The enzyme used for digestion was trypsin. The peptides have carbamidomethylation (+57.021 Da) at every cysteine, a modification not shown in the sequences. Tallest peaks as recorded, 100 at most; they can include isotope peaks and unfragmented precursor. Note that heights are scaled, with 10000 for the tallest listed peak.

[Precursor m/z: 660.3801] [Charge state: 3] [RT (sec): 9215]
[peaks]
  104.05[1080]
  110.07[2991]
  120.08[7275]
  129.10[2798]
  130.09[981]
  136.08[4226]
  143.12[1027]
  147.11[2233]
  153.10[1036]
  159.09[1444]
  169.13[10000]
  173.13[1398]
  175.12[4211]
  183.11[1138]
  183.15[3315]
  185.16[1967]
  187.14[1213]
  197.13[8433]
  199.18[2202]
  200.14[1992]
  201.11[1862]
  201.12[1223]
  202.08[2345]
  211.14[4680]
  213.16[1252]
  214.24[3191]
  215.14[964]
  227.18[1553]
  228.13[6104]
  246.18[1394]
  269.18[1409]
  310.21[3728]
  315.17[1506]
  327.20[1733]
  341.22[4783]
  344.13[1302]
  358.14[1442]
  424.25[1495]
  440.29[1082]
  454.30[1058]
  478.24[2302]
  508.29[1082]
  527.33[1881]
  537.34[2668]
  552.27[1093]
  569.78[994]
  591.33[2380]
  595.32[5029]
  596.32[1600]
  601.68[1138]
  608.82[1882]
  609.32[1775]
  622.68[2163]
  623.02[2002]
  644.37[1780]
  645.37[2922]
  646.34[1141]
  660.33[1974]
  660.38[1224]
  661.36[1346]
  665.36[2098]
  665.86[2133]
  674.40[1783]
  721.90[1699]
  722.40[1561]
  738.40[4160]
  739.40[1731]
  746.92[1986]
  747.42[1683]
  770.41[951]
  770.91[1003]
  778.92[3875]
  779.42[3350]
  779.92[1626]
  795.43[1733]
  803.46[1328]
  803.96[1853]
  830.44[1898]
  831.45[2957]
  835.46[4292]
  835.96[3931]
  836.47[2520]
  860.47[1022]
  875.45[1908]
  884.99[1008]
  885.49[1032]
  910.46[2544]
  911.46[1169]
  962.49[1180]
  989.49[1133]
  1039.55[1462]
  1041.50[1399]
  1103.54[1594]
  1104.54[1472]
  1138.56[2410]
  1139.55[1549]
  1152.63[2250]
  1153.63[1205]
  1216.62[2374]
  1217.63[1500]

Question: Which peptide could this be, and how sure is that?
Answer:
1. IPVINLILNNHFLGM[+15.9949]VR (high)

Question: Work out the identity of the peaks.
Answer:
ion	m/z
immonium M	104.05
immonium H	110.07
immonium F	120.08
y1	175.12
a2	183.15
b2	211.14
b3	310.21
internal VIN	327.20
internal INL	341.22
internal PVIN	424.25
internal VINL	440.29
internal INLI	454.30
y4	478.24
y5-64	527.33
b5	537.34
y9(2+)	552.27
y5	591.33
y10(2+)	608.82
y10(2+) M+1	609.32
y16(3+)	622.68
y16(3+) M+1	623.02
precursor(3+)	660.38
y11(2+)	665.36
y11(2+) M+1	665.86
y6-64	674.40
y12(2+)	721.90
y12(2+) M+1	722.40
y6	738.40
y6 M+1	739.40
y13-64(2+)	746.92
y13-64(2+) M+1	747.42
y13-17(2+)	770.41
y13-17(2+) M+1	770.91
y13(2+)	778.92
y13(2+) M+1	779.42
y13(2+) M+2	779.92
y14-64(2+)	803.46
y14-64(2+) M+1	803.96
y14(2+)	835.46
y14(2+) M+1	835.96
y14(2+) M+2	836.47
y7	875.45
y15(2+)	884.99
y15(2+) M+1	885.49
y8	989.49
y9-64	1039.55
y9	1103.54
y9 M+1	1104.54
y10-64	1152.63
y10-64 M+1	1153.63
y10	1216.62
y10 M+1	1217.63